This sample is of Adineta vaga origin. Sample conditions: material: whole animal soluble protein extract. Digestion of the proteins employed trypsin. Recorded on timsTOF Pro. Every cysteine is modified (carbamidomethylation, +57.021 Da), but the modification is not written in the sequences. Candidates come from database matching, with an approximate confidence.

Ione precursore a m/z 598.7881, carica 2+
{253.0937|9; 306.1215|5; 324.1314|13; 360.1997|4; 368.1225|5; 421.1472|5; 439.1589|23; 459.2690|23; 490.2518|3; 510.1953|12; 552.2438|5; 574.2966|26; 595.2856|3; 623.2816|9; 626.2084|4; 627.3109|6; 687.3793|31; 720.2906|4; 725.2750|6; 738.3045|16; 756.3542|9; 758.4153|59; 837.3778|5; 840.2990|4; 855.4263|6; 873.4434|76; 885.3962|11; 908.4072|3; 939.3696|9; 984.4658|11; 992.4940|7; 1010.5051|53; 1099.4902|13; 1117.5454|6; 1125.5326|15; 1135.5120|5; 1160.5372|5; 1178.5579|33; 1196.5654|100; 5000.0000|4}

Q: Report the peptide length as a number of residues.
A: Number of residues: 11.

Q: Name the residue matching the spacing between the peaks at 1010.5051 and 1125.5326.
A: Measured gap 115.0275 versus residue mass 115.0269: a match to aspartate (D).

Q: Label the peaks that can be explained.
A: 253.0937 (int(DH)), 306.1215 (b3-H2O), 324.1314 (b3), 360.1997 (y3), 368.1225 (int(DHD)), 421.1472 (b4-H2O), 439.1589 (b4), 459.2690 (y4), 510.1953 (b5), 574.2966 (y5), 595.2856 (a6), 623.2816 (b6), 687.3793 (y6), 720.2906 (b7-H2O), 738.3045 (b7), 758.4153 (y7), 837.3778 (b8), 855.4263 (y8-H2O), 873.4434 (y8), 908.4072 (b9), 992.4940 (y9-H2O), 1010.5051 (y9), 1125.5326 (y10), 1196.5654 (prec)

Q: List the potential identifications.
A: ADHDALDVANR - secure
Apparently also in the isolation window: VDVEEHDDIK, charge 2, m/z 599.78; its peaks: 490.2518 (y4), 627.3109 (y5), 756.3542 (y6), 885.3962 (y7), 939.3696 (b8), 984.4658 (y8), 1099.4902 (y9)